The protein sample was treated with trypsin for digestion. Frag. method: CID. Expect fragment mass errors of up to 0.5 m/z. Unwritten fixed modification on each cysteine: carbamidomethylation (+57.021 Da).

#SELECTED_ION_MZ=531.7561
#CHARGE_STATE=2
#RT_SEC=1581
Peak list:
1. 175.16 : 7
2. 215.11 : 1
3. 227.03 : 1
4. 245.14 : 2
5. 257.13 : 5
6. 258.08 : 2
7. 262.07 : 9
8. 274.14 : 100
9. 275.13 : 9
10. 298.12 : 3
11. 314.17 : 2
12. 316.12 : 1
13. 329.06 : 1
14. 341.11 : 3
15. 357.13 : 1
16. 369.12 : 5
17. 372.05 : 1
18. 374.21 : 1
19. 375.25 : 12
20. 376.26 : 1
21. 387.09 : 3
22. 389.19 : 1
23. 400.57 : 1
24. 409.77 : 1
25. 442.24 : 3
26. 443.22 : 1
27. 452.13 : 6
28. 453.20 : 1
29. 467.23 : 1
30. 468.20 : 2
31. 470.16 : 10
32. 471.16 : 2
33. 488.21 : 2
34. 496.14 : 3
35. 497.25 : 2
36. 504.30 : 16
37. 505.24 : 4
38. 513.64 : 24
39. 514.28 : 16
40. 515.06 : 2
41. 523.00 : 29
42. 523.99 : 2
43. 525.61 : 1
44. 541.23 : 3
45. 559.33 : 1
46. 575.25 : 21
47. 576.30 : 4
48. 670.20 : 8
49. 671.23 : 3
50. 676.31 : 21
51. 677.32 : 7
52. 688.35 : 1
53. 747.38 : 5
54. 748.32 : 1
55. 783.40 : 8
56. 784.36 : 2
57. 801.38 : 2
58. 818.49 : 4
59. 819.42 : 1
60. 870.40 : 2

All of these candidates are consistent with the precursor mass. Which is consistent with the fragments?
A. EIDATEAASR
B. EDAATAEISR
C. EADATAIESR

The answer is EDAATAEISR, option B.

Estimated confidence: high
Explained peaks: 175.16: y1 | 262.07: y2 | 375.25: y3 | 504.30: y4 | 575.25: y5 | 676.31: y6 | 747.38: y7 | 818.49: y8 | 387.09: b4 | 298.12: b3-H2O | 369.12: b4-H2O | 470.16: b5-H2O | 541.23: b6-H2O | 670.20: b7-H2O | 783.40: b8-H2O | 523.00: precursor-H2O(2+) | 376.26: y3 isotope | 471.16: b5-H2O isotope | 505.24: y4 isotope | 576.30: y5 isotope | 671.23: b7-H2O isotope | 677.32: y6 isotope | 748.32: y7 isotope | 784.36: b8-H2O isotope | 819.42: y8 isotope